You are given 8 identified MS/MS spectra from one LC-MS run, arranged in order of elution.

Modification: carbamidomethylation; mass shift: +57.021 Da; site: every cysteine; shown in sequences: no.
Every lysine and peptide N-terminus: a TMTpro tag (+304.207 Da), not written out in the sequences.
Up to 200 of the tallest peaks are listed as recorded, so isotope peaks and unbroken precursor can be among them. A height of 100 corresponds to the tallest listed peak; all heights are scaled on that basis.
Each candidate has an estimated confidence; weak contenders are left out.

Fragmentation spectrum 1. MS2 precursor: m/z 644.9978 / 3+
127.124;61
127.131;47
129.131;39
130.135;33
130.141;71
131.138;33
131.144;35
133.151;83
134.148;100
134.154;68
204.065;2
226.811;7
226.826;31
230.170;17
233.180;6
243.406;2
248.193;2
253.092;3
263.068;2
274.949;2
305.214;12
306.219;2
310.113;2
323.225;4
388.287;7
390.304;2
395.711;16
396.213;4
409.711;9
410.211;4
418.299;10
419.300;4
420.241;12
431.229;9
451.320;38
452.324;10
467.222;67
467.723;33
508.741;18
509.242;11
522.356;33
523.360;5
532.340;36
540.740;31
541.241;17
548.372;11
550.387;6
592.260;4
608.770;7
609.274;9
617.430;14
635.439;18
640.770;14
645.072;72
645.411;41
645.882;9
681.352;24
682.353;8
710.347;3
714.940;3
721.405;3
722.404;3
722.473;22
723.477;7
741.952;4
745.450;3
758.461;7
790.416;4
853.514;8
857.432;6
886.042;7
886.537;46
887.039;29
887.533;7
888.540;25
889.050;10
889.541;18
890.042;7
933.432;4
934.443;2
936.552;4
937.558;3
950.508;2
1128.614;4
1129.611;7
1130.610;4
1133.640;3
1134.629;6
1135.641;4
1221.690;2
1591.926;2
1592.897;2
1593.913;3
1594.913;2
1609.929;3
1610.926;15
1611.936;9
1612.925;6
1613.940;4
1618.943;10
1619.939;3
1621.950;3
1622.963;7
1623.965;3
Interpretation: DFGGHDM[+15.9949]MSLAK
Estimated confidence: 0.99
Other possibilities: none
Theoretical neutral mass: 1931.9730 Da
Bonds covered: 9 of 11
Source protein: Pyruvate dehydrogenase E1 component (ace, Q6MQR6)
Assignments: 134.148: reporter, 133.151: reporter, 130.141: reporter, 134.154: reporter, 467.222: b6++, 127.124: reporter, 127.131: reporter, 129.131: reporter, 451.320: y1, 131.144: reporter, 131.138: reporter, 522.356: y2, 130.135: reporter, 467.723: b6++ isotope, 540.740: b7++, 681.352: b4, 722.473: y4, 635.439: y3, 541.241: b7++ isotope, 640.770: b9-H2O++, 617.430: y3-H2O, 420.241: b1, 305.214: whole tag, 452.324: y1 isotope, 409.711: b5++, 853.514: y5, 682.353: b4 isotope, 723.477: y4 isotope, 523.360: y2 isotope, 936.552: y6-CH4SO, 410.211: b5++ isotope, 933.432: b6, 937.558: y6-CH4SO isotope, 934.443: b6 isotope, 310.113: internal GHD, 306.219: whole tag isotope

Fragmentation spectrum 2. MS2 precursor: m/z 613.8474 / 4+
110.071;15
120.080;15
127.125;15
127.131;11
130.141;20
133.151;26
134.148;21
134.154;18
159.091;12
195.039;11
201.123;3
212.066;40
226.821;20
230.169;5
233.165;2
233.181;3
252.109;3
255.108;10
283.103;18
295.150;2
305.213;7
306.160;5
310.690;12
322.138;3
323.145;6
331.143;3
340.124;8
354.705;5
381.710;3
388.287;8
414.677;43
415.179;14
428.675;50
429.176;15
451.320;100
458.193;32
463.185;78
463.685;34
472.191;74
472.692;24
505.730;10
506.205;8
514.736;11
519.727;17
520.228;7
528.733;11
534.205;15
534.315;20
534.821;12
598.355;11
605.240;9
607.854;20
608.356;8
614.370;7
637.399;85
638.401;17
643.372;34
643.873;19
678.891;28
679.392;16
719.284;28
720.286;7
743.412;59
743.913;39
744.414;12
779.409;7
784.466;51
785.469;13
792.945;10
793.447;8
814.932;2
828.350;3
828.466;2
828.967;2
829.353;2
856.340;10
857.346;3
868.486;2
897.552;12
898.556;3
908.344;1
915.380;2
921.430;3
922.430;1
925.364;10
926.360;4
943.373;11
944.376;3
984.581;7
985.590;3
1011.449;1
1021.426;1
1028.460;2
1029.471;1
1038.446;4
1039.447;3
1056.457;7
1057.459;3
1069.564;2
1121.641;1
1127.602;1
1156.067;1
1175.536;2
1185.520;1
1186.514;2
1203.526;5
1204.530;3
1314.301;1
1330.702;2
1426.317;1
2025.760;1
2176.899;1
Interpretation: KTNDFAAEVAAQM[+15.9949]K
Estimated confidence: 0.99
Other possibilities: none
Theoretical neutral mass: 2451.3613 Da
Bonds covered: 9 of 13
Source protein: Elongation factor Ts (tsf, P61331)
Assignments: 451.320: y1, 743.412: b8++, 743.913: b8++ isotope, 643.372: b6++, 678.891: b7++, 133.151: reporter, 134.148: reporter, 534.315: b4++, 130.141: reporter, 607.854: b5++, 643.873: b6++ isotope, 134.154: reporter, 679.392: b7++ isotope, 120.080: immonium F, 127.125: reporter, 744.414: b8++ 2nd isotope, 534.821: b4++ isotope, 127.131: reporter, 598.355: y2, 792.945: b9++, 608.356: b5++ isotope, 793.447: b9++ isotope, 305.213: whole tag, 828.967: b10++ isotope, 868.486: y5, 828.466: b10++

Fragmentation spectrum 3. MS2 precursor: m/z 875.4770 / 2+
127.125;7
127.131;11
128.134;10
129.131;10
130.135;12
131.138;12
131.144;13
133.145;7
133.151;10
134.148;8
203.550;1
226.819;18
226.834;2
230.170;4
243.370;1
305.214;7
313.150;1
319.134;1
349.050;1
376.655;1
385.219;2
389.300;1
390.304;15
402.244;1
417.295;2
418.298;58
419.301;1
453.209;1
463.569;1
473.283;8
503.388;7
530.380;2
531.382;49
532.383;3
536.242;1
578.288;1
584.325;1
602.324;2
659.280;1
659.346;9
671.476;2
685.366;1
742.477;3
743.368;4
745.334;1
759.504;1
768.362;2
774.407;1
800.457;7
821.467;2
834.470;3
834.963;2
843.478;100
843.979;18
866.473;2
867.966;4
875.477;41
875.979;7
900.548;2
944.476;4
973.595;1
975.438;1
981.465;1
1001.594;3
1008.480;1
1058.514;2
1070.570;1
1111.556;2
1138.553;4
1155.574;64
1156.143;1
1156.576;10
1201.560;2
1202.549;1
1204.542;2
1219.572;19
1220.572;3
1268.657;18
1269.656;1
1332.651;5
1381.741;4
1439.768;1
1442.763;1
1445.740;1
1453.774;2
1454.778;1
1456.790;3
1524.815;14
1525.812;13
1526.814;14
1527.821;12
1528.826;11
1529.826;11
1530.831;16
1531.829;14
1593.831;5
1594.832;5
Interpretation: LIPNTGTM[+15.9949]EANLR
Estimated confidence: 0.99
Other possibilities: none
Theoretical neutral mass: 1748.9416 Da
Bonds covered: 8 of 12
Source protein: ABC transporter, substrate binding protein (appA, Q6ML31)
Assignments: 843.478: parent-CH4SO++, 1155.574: y11-CH4SO, 418.298: b1, 531.382: b2, 875.477: parent++, 1219.572: y11, 843.979: parent-CH4SO++ isotope, 1268.657: y12-CH4SO, 390.304: a1, 131.144: reporter, 130.135: reporter, 131.138: reporter, 127.131: reporter, 133.151: reporter, 1156.576: y11-CH4SO isotope, 129.131: reporter, 128.134: reporter, 134.148: reporter, 473.283: y4, 305.214: whole tag, 875.979: parent++ isotope, 127.125: reporter, 503.388: a2, 133.145: reporter, 1332.651: y12, 944.476: y9-CH4SO, 1220.572: y11 isotope, 532.383: b2 isotope, 742.477: b4, 1001.594: b7, 866.473: parent-H2O++, 602.324: y5, 385.219: y3-NH3, 1201.560: y11-H2O, 900.548: b6, 1269.656: y12-CH4SO isotope, 419.301: b1 isotope, 973.595: a7, 402.244: y3, 685.366: y6-CH4SO, 313.150: internal PNT, 1008.480: y9

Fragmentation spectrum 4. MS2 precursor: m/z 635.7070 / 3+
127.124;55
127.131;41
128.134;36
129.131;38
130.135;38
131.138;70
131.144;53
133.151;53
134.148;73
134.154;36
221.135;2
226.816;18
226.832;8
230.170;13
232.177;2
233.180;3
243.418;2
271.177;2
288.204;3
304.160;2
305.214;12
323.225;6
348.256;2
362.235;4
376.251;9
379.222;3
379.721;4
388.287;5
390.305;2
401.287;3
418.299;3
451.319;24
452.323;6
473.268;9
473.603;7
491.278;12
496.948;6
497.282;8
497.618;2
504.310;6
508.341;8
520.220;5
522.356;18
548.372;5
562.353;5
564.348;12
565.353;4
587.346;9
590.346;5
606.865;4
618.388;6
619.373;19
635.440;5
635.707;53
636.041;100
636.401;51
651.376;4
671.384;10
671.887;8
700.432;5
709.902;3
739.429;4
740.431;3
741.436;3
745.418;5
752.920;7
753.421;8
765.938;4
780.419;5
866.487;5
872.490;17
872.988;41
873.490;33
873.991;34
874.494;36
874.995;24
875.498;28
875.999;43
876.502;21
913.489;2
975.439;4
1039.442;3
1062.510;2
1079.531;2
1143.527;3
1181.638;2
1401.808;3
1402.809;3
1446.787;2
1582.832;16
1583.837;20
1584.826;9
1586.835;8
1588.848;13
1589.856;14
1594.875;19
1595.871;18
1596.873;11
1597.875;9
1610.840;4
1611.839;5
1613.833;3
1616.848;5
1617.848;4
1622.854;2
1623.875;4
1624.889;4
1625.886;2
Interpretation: AQFEKEYLLR
Estimated confidence: 0.90
Other possibilities: none
Theoretical neutral mass: 1904.1017 Da
Bonds covered: 8 of 9
Source protein: Nitrogen assimilation regulatory protein NtrX (ntrX, Q6MIW1)
Assignments: 636.041: parent+++ isotope, 134.148: reporter, 131.138: reporter, 127.124: reporter, 131.144: reporter, 635.707: parent+++, 133.151: reporter, 127.131: reporter, 129.131: reporter, 130.135: reporter, 128.134: reporter, 134.154: reporter, 564.348: y4, 305.214: whole tag, 671.384: b6++, 376.251: b1, 671.887: b6++ isotope, 753.421: b7++ isotope, 752.920: b7++, 504.310: b2, 780.419: b4, 565.353: y4 isotope, 606.865: b5++, 651.376: b3, 401.287: y3, 1401.808: y8, 288.204: y2, 1402.809: y8 isotope, 348.256: a1, 271.177: y2-NH3

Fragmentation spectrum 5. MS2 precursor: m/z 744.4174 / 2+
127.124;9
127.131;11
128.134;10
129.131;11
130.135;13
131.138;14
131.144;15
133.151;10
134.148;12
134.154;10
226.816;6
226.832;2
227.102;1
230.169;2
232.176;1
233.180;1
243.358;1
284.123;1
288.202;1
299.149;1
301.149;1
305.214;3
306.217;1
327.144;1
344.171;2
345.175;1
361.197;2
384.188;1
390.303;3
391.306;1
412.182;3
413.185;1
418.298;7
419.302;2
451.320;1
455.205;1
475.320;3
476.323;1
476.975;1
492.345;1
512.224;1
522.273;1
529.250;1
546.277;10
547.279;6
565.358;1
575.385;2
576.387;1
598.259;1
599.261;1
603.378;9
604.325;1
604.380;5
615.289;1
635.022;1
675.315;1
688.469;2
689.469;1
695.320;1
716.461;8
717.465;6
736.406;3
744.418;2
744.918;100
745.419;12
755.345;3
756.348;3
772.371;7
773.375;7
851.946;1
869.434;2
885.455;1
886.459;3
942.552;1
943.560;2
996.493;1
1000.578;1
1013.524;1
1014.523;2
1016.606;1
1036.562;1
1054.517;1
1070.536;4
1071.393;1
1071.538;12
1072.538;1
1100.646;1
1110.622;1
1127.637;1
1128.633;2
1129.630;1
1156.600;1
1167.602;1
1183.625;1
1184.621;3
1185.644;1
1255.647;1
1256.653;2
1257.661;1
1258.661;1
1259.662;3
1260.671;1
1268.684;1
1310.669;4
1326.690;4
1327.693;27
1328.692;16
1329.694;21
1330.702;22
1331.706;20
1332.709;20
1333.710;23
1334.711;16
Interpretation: LGQLPEGQWR
Estimated confidence: 0.99
Other possibilities: none
Theoretical neutral mass: 1486.8217 Da
Bonds covered: 7 of 9
Source protein: Pseudouridylate synthase (rsuA2, Q6MLP0)
Assignments: 131.144: reporter, 131.138: reporter, 130.135: reporter, 134.148: reporter, 129.131: reporter, 127.131: reporter, 546.277: y4, 128.134: reporter, 134.154: reporter, 133.151: reporter, 603.378: b3, 127.124: reporter, 716.461: b4, 418.298: b1, 773.375: y6 isotope, 772.371: y6, 717.465: b4 isotope, 547.279: y4 isotope, 604.380: b3 isotope, 1070.536: y9, 390.303: a1, 305.214: whole tag, 755.345: y6-NH3, 756.348: y6-NH3 isotope, 475.320: b2, 412.182: internal PEGQ, 344.171: y2-NH3, 744.418: parent++, 419.302: b1 isotope, 943.560: b6 isotope, 361.197: y2, 575.385: a3, 688.469: a4, 942.552: b6, 885.455: y7, 391.306: a1 isotope, 689.469: a4 isotope, 598.259: internal PEGQW, 345.175: y2-NH3 isotope, 1127.637: b8, 599.261: internal PEGQW isotope, 576.387: a3 isotope, 476.323: b2 isotope, 413.185: internal PEGQ isotope, 1013.524: y8, 284.123: internal PEG, 529.250: y4-NH3, 306.217: whole tag isotope, 675.315: y5, 996.493: y8-NH3

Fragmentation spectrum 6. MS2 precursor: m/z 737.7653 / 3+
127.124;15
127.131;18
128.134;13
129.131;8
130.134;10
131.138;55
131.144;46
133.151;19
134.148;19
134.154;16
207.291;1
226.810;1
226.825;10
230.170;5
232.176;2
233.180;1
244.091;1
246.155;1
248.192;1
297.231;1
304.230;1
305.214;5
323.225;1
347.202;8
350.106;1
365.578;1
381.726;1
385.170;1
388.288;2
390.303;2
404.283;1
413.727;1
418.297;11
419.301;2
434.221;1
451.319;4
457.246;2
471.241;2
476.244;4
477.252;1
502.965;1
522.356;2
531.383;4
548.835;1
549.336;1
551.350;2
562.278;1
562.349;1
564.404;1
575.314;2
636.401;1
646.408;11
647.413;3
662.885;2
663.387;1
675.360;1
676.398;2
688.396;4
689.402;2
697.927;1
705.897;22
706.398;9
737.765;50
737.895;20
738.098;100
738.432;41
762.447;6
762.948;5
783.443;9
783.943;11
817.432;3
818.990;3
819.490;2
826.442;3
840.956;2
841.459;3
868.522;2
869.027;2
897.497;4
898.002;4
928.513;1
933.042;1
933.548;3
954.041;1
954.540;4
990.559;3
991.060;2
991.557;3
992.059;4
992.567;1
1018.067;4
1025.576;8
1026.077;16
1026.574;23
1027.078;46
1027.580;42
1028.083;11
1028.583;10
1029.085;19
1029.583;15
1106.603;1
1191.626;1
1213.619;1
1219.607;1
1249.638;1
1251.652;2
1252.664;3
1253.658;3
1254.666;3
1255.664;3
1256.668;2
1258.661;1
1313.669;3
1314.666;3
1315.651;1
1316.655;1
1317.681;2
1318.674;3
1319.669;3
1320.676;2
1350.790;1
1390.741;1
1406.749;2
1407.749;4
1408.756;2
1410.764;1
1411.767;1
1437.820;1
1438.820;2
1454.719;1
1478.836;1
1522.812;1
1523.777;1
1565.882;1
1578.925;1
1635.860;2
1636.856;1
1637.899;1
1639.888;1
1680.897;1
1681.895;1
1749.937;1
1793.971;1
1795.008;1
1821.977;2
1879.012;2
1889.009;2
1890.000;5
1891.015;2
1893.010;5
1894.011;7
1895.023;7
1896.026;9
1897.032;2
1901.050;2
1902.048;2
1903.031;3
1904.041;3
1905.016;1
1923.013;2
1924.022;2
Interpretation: LLDQSTKEIVETAR
Estimated confidence: 0.99
Other possibilities: none
Theoretical neutral mass: 2210.2767 Da
Bonds covered: 11 of 13
Source protein: Small ribosomal subunit protein uS10 (rpsJ, Q6MJ14)
Assignments: 738.098: parent+++ isotope, 131.138: reporter, 737.765: parent+++, 131.144: reporter, 738.432: parent+++ 2nd isotope, 133.151: reporter, 134.148: reporter, 127.131: reporter, 134.154: reporter, 127.124: reporter, 128.134: reporter, 418.297: b1, 646.408: b3, 783.943: y11++ isotope, 130.134: reporter, 783.443: y11++, 129.131: reporter, 347.202: y3, 762.447: b8++, 762.948: b8++ isotope, 305.214: whole tag, 898.002: y13++ isotope, 531.383: b2, 688.396: y6, 476.244: y4, 897.497: y13++, 818.990: b9++, 647.413: b3 isotope, 841.459: y12++ isotope, 817.432: y7, 390.303: a1, 471.241: internal EIVE, 575.314: y5, 869.027: b10++ isotope, 840.956: y12++, 819.490: b9++ isotope, 419.301: b1 isotope, 689.402: y6 isotope, 868.522: b10++, 1438.820: y10 isotope, 697.927: b7++, 1565.882: y11, 933.042: b11++, 1681.895: y12 isotope, 246.155: y2, 1350.790: y9, 1437.820: y10, 1680.897: y12, 477.252: y4 isotope
Likely co-fragmented peptide: VFM[+15.9949]QPASEGTGIIAGGAMR (3+, m/z 738.38): 551.350: b2, 562.278: y6, 675.360: y7, 826.442: b4, 1219.607: y13

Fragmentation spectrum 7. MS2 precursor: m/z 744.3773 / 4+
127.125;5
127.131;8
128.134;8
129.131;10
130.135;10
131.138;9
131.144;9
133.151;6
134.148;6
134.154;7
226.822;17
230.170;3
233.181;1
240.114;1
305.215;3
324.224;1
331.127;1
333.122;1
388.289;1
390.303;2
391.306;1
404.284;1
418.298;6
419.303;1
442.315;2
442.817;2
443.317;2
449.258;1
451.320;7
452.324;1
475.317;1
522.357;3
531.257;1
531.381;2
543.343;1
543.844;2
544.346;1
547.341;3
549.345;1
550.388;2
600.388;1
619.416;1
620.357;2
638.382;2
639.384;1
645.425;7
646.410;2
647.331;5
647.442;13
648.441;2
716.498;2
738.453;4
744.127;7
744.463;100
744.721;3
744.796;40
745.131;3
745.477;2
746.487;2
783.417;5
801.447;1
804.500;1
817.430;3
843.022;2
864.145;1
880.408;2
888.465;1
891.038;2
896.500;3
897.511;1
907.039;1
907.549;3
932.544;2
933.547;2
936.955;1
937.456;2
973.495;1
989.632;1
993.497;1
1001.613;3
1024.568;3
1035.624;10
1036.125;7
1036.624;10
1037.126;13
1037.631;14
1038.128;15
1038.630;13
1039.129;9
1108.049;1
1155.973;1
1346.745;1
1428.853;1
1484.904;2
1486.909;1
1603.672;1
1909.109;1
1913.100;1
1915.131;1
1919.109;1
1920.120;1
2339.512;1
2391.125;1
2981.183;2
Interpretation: LGYYNDTNDNRELLTAGLGFNGPR
Estimated confidence: 0.90
Other possibilities: none
Theoretical neutral mass: 2973.4905 Da
Bonds covered: 11 of 23
Source protein: Transporter (Bd3770, Q6MGZ4)
Assignments: 130.135: reporter, 129.131: reporter, 131.138: reporter, 131.144: reporter, 127.131: reporter, 128.134: reporter, 134.154: reporter, 134.148: reporter, 418.298: b1, 133.151: reporter, 127.125: reporter, 647.331: y6, 817.430: y8, 305.215: whole tag, 638.382: b3, 390.303: a1, 937.456: b13++ isotope, 880.408: b12++, 801.447: b4, 1108.049: b17++, 888.465: y9, 936.955: b13++, 419.303: b1 isotope, 475.317: b2, 639.384: b3 isotope, 993.497: b14++, 391.306: a1 isotope
Likely co-fragmented peptide: VTDYLQM[+15.9949]GQEVPVK (3+, m/z 744.41): 451.320: y1, 550.388: y2, 620.357: b3, 647.442: y3, 783.417: b4, 896.500: b5, 1024.568: b6

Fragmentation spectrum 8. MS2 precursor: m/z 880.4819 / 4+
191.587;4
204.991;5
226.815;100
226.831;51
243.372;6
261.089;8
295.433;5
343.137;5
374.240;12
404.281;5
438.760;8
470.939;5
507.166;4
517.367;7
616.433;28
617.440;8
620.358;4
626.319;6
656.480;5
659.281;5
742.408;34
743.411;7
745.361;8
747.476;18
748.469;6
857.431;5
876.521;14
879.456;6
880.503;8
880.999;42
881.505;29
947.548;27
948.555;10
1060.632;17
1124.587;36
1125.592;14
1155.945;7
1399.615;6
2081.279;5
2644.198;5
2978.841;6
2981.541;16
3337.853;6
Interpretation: VLVMEALPGVPLSQEASLQQPGIDPEEVIR
Estimated confidence: 0.90
Other possibilities: none
Theoretical neutral mass: 3517.9027 Da
Bonds covered: 10 of 29
Source protein: Gene product involved in ubiquinone production (aarF, Q6MQN8)
Assignments: 1124.587: y10, 742.408: y6, 616.433: b3, 947.548: b6, 747.476: b4, 1060.632: b7, 876.521: b5, 1125.592: y10 isotope, 948.555: b6 isotope, 617.440: b3 isotope, 743.411: y6 isotope, 517.367: b2, 404.281: b1, 857.431: y7

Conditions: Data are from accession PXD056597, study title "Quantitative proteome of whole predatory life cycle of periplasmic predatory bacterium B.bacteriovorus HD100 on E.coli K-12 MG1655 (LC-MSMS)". The sample comes from Bdellovibrio bacteriovorus HD100. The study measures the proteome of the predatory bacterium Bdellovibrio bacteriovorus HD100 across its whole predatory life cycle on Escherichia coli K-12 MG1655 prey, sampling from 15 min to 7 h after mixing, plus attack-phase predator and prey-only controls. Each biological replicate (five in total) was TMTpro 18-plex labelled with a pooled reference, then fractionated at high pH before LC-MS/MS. The sample: strain: HD100 and K-12 MG1655; material: cell pellet; genotype: wild type; medium: Ca/HEPES buffer. Peptides were generated by digestion with trypsin. The mass spectrometer was Orbitrap Fusion Lumos.